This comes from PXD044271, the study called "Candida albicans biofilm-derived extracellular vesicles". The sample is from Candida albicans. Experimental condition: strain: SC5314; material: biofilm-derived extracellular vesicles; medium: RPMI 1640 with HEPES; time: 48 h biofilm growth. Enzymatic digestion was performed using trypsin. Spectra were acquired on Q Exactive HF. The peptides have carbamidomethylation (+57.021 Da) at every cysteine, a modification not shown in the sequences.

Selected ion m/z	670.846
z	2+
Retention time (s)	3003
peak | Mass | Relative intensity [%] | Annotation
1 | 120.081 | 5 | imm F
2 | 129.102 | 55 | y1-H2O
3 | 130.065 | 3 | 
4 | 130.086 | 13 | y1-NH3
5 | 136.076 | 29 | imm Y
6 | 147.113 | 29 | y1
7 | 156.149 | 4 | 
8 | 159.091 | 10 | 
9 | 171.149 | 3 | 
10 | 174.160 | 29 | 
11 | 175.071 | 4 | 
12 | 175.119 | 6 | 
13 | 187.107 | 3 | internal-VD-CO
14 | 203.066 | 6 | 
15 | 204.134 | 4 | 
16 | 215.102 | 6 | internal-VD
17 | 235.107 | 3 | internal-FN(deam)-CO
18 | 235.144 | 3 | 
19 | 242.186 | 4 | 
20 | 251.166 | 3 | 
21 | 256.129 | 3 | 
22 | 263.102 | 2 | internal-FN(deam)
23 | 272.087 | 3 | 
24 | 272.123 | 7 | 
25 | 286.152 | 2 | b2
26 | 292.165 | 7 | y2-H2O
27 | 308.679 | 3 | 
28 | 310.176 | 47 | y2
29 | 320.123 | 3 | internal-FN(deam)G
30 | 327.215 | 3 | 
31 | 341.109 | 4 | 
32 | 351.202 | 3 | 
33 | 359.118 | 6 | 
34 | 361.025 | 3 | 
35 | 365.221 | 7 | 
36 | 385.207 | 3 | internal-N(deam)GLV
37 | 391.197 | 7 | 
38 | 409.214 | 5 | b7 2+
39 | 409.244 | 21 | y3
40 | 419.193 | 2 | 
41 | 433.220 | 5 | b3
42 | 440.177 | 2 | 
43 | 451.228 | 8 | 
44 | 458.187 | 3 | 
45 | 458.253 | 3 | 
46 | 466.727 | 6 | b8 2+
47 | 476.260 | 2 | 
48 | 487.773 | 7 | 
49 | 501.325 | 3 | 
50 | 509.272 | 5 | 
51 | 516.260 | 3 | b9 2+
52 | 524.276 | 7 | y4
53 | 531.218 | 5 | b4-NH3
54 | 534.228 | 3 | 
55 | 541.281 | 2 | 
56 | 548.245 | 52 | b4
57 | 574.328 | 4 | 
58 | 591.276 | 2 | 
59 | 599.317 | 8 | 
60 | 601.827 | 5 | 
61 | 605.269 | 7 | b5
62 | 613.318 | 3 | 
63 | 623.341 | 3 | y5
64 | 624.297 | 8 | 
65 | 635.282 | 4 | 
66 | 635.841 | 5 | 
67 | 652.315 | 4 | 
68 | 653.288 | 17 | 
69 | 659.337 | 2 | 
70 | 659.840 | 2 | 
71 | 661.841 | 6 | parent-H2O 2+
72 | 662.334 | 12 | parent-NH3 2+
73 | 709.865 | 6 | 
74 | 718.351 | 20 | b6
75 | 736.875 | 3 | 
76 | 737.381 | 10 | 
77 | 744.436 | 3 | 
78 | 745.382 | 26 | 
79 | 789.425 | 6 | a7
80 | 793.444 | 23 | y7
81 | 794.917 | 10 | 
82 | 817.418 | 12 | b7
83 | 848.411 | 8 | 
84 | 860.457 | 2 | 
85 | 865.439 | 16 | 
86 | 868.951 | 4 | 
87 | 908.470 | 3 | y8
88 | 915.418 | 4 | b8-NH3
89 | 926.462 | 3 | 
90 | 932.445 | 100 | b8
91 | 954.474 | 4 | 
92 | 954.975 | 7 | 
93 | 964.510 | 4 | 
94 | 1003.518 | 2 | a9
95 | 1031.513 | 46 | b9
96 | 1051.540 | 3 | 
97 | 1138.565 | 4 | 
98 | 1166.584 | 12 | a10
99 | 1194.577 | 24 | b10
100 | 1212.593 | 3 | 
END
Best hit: REFN(deam)GLVDVYK, 0.99
Chemical formula: C61H93N15O19 | Monoisotopic mass: 1339.6772 Da | Matched intensity: 63% | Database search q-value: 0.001 | Residues whose order the peaks leave open: R1-E2